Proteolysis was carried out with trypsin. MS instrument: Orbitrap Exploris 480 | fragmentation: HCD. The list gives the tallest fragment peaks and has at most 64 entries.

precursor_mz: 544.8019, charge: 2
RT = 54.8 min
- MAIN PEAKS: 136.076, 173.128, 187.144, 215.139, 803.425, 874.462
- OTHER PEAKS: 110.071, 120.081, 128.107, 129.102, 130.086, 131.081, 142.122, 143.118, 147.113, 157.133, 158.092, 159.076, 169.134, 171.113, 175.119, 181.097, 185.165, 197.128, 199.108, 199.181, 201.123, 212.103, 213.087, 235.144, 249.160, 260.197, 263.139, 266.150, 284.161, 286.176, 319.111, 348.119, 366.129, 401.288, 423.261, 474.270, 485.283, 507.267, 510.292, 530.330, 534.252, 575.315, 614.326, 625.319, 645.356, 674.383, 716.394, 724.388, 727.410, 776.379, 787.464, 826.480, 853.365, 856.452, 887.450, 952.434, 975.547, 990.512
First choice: TLASADELIR [0.99]
Modified residues: none
Theoretical neutral mass: 1087.5873 Da
Mass error: +1.8 ppm
Bond coverage: 7 of 9
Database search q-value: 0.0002
Precursor neutral mass: 1087.589 Da
Specificity: one end was not made by the enzyme
Fragment ions: y1-NH3 = 158.092 | y1 = 175.119 | a2 = 187.144 | b2-H2O = 197.128 | b2 = 215.139 | b3 = 286.176 | y3 = 401.288 | y4 = 530.330 | y5 = 645.356 | y6 = 716.394 | y7 = 803.425 | y8-H2O = 856.452 | y8 = 874.462